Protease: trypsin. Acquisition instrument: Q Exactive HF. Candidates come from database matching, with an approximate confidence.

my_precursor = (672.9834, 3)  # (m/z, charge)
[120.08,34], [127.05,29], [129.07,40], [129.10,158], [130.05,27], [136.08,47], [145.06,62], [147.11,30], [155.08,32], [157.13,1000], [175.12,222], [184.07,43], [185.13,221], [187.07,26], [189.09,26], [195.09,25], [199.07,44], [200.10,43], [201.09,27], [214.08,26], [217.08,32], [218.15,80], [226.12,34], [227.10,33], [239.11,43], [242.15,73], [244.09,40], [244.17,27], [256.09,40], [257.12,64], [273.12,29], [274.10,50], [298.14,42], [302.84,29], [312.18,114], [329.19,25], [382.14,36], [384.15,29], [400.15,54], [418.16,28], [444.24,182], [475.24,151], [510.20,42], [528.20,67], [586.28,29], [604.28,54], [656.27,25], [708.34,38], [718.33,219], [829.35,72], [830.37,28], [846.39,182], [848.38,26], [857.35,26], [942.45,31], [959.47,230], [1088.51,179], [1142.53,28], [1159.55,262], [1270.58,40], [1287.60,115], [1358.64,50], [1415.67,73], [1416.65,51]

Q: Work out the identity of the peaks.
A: 127.05 int(GS-18); 129.07 int(GA); 136.08 imm Y; 145.06 int(GS); 157.13 a2; 175.12 y1; 185.13 b2; 187.07 int(EG); 189.09 int(SE-28); 199.07 int(SE-18); 200.10 int(AQ); 201.09 int(AE); 217.08 int(SE); 242.15 b3; 244.09 int(NE); 256.09 int(GSE-18); 257.12 int(GAQ); 274.10 int(GSE); 312.18 y2; 475.24 y3; 586.28 y4-18; 604.28 y4; 708.34 y12^2+; 718.33 y5; 829.35 y6-17; 846.39 y6; 942.45 y7-17; 959.47 y7; 1088.51 y8; 1142.53 y9-17; 1159.55 y9; 1270.58 y10-17; 1287.60 y10; 1358.64 y11; 1415.67 y12

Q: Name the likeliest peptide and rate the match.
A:
1. AIGSGSEGAQAELQNEYHR (confident, 99%)

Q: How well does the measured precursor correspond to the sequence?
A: m/z calculated: 672.9838. Resulting error: -0.7 ppm.

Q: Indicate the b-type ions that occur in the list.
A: b2 and b3.